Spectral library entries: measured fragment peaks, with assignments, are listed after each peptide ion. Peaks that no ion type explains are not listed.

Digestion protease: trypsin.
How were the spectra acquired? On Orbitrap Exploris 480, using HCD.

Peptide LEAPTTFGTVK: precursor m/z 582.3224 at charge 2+
x=1050.550 y=139 "y10"
x=1032.542 y=40 "y10-18"
x=921.510 y=726 "y9"
x=903.504 y=60 "y9-18"
x=850.472 y=977 "y8"
x=832.458 y=74 "y8-18"
x=760.398 y=185 "b7"
x=753.420 y=305 "y7"
x=652.369 y=203 "y6"
x=551.322 y=95 "y5"
x=461.259 y=94 "y9^2"
x=425.740 y=626 "y8^2"
x=416.733 y=43 "y8-18^2"
x=404.255 y=86 "y4"
x=314.173 y=153 "b3"
x=243.135 y=999 "b2"
x=215.140 y=637 "a2"
x=199.109 y=45 "PT internal"
x=171.115 y=44 "PT-28 internal"
x=169.098 y=66 "AP internal"
x=159.078 y=72 "GT internal"
x=147.113 y=76 "y1"
x=141.103 y=65 "AP-28 internal"
x=130.087 y=41 "y1-17"
x=129.103 y=126 "y1-18"
x=120.081 y=68 "Imm-F"
x=102.055 y=60 "Imm-E"
Confidence in the match: confident

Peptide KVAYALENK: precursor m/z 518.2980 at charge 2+
x=907.492 y=219 "y8"
x=808.424 y=453 "y7"
x=775.433 y=33 "b7"
x=737.387 y=125 "y6"
x=574.322 y=104 "y5"
x=509.784 y=67 "parent-17^2"
x=503.284 y=73 "y4"
x=419.232 y=34 "AYAL internal"
x=390.203 y=52 "y3"
x=372.189 y=51 "y3-18"
x=306.146 y=68 "AYA internal"
x=261.157 y=151 "y2"
x=244.130 y=65 "y2-17"
x=228.172 y=45 "b2"
x=211.145 y=37 "b2-17"
x=210.160 y=34 "b2-18"
x=147.114 y=115 "y1"
x=136.076 y=48 "Imm-Y"
x=130.087 y=45 "y1-17"
x=129.103 y=999 "y1-18"
x=102.056 y=42 "Imm-E"
x=101.108 y=61 "a1"
Confidence in the match: confident

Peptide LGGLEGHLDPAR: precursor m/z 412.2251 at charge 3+
x=894.444 y=187 "y8"
x=765.405 y=319 "y7"
x=708.387 y=168 "y6"
x=571.325 y=297 "y5"
x=561.291 y=864 "y11^2"
x=532.780 y=216 "y10^2"
x=504.269 y=101 "y9^2"
x=458.241 y=206 "y4"
x=447.727 y=235 "y8^2"
x=438.725 y=142 "y8-18^2"
x=383.205 y=211 "y7^2"
x=354.695 y=192 "y6^2"
x=343.211 y=999 "y3"
x=341.221 y=346 "b4"
x=313.224 y=120 "a4"
x=228.136 y=598 "b3"
x=175.121 y=171 "y1"
x=171.114 y=292 "b2"
x=143.119 y=263 "a2"
x=110.072 y=126 "Imm-H"
Confidence in the match: confident